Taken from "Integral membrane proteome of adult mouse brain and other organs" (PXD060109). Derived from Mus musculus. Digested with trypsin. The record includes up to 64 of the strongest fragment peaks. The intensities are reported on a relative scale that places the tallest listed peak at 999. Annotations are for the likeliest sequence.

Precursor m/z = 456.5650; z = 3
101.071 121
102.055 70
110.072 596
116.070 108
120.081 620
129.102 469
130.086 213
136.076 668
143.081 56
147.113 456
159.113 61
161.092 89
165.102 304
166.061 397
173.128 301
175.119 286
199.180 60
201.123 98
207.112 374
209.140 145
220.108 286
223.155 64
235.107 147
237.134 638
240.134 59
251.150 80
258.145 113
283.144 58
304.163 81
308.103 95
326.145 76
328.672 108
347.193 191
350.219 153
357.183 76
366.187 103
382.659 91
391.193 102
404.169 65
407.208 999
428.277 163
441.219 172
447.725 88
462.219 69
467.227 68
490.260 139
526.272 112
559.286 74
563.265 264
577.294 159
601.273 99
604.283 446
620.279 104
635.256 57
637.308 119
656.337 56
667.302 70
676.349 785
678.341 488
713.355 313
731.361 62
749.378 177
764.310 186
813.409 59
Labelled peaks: 101.07 [Imm-Q], 110.07 [Imm-H], 120.08 [Imm-F], 129.10 [y1-H2O], 130.09 [y1-NH3], 147.11 [y1], 161.09 [a2], 258.15 [y2-NH3], 326.15 [b3], 526.27 [y4], 601.27 [b5], 637.31 [y5-NH3]
Possible sequences:
* STHFQLQNHQK	55%
Neutral mass: 1366.673 Da